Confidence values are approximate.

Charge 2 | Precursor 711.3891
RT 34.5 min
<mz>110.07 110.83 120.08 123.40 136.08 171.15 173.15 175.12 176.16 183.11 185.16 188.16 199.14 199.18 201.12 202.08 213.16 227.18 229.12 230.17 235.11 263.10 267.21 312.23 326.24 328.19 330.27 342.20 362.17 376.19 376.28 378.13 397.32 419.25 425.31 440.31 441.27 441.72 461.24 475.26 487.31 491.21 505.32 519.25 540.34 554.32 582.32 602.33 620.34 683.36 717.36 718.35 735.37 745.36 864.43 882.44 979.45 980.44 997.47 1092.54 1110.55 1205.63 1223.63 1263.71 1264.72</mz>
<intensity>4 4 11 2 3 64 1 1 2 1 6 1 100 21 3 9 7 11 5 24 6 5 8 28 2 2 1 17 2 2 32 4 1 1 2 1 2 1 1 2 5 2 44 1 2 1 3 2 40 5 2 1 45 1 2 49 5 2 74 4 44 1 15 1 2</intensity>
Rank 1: VVILDFDDEK[TMT6plex] (prob. 99%)
PTMs: a TMT 6/10/11-plex tag on K10 | Chemical formula: C62[13C]4H105N12[15N]O21 | Calculated mass: 1420.7653 Da | Error: -1.1 ppm | Explained intensity: 92% | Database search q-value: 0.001 | Neutral mass: 1420.764 Da | Order not fixed by the main ion series: none
Fragment annotation:
imm. F 120.08
a2 171.15
internal VI-CO 185.16
b2 199.14
internal IL-CO 199.18
internal LD-CO 201.12
internal VI 213.16
internal IL 227.18
internal LD 229.12
whole tag 230.17
internal DF-CO 235.11
internal DF 263.10
b3 312.23
internal VIL 326.24
internal ILD 342.20
internal LDF 376.19
y1 376.28
internal DFD 378.13
a4 397.32
b4 425.31
internal VILD 441.27
y5^2 441.72
y2-H2O 487.31
internal LDFD 491.21
y2 505.32
b5 540.34
y3-H2O 602.33
y3 620.34
y4-H2O 717.36
y4-NH3 718.35
y4 735.37
y5-H2O 864.43
y5 882.44
y6-H2O 979.45
y6-NH3 980.44
y6 997.47
y7-H2O 1092.54
y7 1110.55
y8-H2O 1205.63
y8 1223.63

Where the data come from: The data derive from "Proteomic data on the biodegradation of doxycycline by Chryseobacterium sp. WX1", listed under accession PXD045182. Species of origin: Chryseobacterium sp. P567. Sample details: strain: WX1; material: cells; time: 24 h; medium: doxycycline degradation medium. Digestion: trypsin. Data were collected with HCD fragmentation on Orbitrap Exploris 480.